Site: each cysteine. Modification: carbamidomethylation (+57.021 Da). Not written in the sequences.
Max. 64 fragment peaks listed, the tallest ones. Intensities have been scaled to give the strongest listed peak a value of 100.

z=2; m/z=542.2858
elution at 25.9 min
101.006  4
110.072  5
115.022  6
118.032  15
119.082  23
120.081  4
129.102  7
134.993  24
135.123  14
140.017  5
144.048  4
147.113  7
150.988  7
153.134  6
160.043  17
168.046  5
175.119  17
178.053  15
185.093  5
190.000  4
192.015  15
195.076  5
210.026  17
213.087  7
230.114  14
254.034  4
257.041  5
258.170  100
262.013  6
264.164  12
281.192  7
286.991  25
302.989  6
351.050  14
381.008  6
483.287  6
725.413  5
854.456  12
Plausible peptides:
1. TQELETTQK(+6) | 0.99
Modified residues: a heavy SILAC label on K9 | Calculated monoisotopic mass: 1082.5551 Da | Observed mass: 1082.557 Da
Ions assigned:
101.006  4 (n/a)
110.072  5 (n/a)
115.022  6 (n/a)
118.032  15 (n/a)
119.082  23 (n/a)
120.081  4 (n/a)
129.102  7 (n/a)
134.993  24 (n/a)
135.123  14 (y1-18)
140.017  5 (n/a)
144.048  4 (n/a)
147.113  7 (n/a)
150.988  7 (n/a)
153.134  6 (y1)
160.043  17 (n/a)
168.046  5 (n/a)
175.119  17 (n/a)
178.053  15 (n/a)
185.093  5 (n/a)
190.000  4 (n/a)
192.015  15 (n/a)
195.076  5 (n/a)
210.026  17 (n/a)
213.087  7 (b2-17)
230.114  14 (b2)
254.034  4 (n/a)
257.041  5 (n/a)
258.170  100 (n/a)
262.013  6 (n/a)
264.164  12 (y2-17)
281.192  7 (y2)
286.991  25 (n/a)
302.989  6 (n/a)
351.050  14 (n/a)
381.008  6 (n/a)
483.287  6 (y4)
725.413  5 (y6)
854.456  12 (y7)

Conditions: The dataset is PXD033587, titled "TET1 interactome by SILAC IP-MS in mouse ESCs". The sample was taken from Mus musculus. The sample: material: embryonic stem cells; silac mix: Tet1 FLAG IP (light) vs empty vector IP (heavy). Protease used: trypsin. Tandem mass spectra were obtained on LTQ Orbitrap Velos by means of HCD fragmentation.